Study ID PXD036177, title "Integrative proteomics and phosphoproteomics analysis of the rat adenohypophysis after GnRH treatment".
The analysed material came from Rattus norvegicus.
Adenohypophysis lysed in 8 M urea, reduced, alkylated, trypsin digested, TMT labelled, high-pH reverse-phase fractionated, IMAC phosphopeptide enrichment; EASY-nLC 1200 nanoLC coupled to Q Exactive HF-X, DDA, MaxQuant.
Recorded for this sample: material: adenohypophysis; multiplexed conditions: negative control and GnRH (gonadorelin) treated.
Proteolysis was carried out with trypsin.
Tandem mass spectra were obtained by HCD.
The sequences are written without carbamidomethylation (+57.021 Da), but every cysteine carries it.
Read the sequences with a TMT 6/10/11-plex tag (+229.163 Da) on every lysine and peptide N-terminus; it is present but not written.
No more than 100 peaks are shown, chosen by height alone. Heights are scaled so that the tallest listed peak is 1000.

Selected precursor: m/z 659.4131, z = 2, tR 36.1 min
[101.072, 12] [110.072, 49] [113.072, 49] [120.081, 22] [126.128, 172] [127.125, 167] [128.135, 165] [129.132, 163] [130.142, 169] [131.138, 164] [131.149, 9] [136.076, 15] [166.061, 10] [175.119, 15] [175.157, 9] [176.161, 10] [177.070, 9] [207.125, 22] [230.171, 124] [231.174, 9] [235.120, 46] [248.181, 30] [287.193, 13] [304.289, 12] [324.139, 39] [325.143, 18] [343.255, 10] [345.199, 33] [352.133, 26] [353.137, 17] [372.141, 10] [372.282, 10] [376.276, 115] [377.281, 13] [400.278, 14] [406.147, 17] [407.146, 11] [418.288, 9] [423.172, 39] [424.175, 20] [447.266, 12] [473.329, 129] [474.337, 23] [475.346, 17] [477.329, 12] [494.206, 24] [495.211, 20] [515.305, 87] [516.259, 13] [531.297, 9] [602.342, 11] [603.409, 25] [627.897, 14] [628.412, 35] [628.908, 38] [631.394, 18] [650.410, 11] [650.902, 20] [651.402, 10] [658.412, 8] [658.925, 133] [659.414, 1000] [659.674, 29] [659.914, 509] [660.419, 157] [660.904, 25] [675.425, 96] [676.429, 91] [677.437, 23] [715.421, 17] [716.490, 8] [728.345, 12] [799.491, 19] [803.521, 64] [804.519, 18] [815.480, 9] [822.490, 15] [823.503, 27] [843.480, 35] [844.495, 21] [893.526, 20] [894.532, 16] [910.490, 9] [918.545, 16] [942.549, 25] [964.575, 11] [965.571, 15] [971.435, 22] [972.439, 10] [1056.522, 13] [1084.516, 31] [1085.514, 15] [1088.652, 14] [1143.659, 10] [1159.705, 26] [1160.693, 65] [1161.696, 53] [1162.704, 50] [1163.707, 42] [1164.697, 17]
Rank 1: GLDSLQVK, 99%
PTMs: only the fixed ones
Formula: C53[13C]8H106N12[15N]2O17
Error: +3.6 ppm
Intensity explained: 65%
Cleavages seen: 7 of 7
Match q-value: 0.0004
Identified fragments:
101.072 Imm-Q
126.128 reporter ion
127.125 reporter ion
128.135 reporter ion
129.132 reporter ion
130.142 reporter ion
131.138 reporter ion
131.149 reporter ion
230.171 cleaved tag
231.174 cleaved tag 13C
287.193 b1
372.282 a2
376.276 y1
377.281 y1 13C
400.278 b2
475.346 y2
515.305 b3
602.342 b4
603.409 y3
650.410 prec-18^2
650.902 prec-17^2
651.402 prec-17^2 13C
659.414 prec^2
659.914 prec^2 13C
660.419 prec^2 13C2
715.421 b5
716.490 y4
803.521 y5
804.519 y5 13C
815.480 a6
843.480 b6
918.545 y6
942.549 b7